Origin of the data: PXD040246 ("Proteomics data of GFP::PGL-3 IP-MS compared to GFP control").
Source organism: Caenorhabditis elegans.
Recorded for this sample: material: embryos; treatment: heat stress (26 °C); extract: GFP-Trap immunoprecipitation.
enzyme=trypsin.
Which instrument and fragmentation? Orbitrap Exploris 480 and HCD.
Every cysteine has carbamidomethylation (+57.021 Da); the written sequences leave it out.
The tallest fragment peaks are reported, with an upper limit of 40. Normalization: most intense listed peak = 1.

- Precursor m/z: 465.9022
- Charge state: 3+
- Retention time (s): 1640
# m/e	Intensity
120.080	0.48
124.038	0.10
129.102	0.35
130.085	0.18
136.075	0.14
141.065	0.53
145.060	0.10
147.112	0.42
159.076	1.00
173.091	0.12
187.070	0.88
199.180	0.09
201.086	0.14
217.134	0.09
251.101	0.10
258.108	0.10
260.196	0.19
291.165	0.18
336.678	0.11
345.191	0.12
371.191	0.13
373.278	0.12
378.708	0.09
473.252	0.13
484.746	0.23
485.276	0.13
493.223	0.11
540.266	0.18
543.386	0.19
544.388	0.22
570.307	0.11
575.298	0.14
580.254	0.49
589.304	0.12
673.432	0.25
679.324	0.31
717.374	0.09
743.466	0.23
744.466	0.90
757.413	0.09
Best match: MKVNPFVSSDSGK
ID confidence: 99%
Precursor mass error: -1.2 ppm | Backbone bonds with an ion: 7 of 12 | Protein's organism: Caenorhabditis elegans | Measured neutral mass: 1394.685 Da
Annotated peaks: immonium F = 120.08, y1-H2O = 129.10, y1-NH3 = 130.09, y1 = 147.11, y3 = 291.17, b4 = 473.25, y5 = 493.22, b5 = 570.31, y6 = 580.25, y7 = 679.32, b6 = 717.37